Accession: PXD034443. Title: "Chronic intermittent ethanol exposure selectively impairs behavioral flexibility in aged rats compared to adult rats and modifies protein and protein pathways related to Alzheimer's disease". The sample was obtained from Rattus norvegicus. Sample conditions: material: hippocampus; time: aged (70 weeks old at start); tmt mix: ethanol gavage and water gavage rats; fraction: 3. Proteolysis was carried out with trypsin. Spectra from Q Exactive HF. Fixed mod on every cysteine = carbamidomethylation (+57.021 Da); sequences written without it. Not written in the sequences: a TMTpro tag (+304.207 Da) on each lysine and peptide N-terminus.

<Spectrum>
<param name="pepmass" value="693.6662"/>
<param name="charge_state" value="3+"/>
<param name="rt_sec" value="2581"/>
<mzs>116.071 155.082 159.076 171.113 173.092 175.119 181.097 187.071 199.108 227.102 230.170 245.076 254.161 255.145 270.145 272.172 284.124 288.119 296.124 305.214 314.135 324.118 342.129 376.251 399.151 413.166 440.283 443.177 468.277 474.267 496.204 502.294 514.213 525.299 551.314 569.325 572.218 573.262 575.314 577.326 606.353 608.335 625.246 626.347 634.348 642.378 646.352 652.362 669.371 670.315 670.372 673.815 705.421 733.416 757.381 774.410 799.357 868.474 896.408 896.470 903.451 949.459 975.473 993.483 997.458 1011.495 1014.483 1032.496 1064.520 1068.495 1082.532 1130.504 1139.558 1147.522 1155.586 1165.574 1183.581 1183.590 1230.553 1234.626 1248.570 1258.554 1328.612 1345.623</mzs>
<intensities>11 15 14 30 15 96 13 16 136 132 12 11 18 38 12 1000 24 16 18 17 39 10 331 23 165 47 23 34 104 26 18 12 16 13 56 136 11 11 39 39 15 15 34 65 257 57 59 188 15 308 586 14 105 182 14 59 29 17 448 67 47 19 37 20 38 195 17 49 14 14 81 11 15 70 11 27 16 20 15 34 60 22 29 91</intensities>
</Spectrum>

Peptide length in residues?
It has 16 residues.

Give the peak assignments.
y1 +R = 175.12 | y2 +P = 272.17 | y5 +GED = 573.26 | y6 +P = 670.32 | y7 +E = 799.36 | y8 +P = 896.41 | y9 +T = 997.46 | y10 +A = 1068.50 | b1 +Y = 468.28 | b2 +T = 569.33 | b3 +T = 670.37 | b5 +PE = 896.47 | b6 +D = 1011.50 | b7 +A = 1082.53 | b8 +T = 1183.58 | y2-H2O = 254.16 | y2-NH3 = 255.15 | b2-H2O = 551.31 | b3-H2O = 652.36 | b6-H2O = 993.48 | b7-H2O = 1064.52 | b8-H2O = 1165.57 | a1 = 440.28 | a3 = 642.38 | a5 = 868.47 | a8 = 1155.59 | PG internal = 155.08 | DA-CO internal = 159.08 | TP-CO internal = 171.11 | AT internal = 173.09 | TP-H2O internal = 181.10 | DA internal = 187.07 | TP internal = 199.11 | PE internal = 227.10 | ED internal = 245.08 | ATP internal = 270.15 | EPG internal = 284.12 | DAT internal = 288.12 | PED-H2O internal = 324.12 | PED internal = 342.13 | PGED internal = 399.15 | PEDA internal = 413.17 | TPED internal = 443.18 | PGEDP internal = 496.20 | PEDAT internal = 514.21 | PEPGED internal = 625.25 | whole tag = 305.21

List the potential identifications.
  YTTPEDATPEPGEDPR: confident, 99%

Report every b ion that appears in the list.
b1, b2, b3, b5, b6, b7 and b8.

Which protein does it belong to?
Guanine nucleotide-binding protein G(s) subunit alpha isoforms XLas (Gnas, Q63803), residues 1068 to 1083 (other genes whose proteins hold it: 1).

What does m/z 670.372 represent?
The annotation at m/z 670.372 is b3, which stands for the first 3 residues (YTT), charge 1+.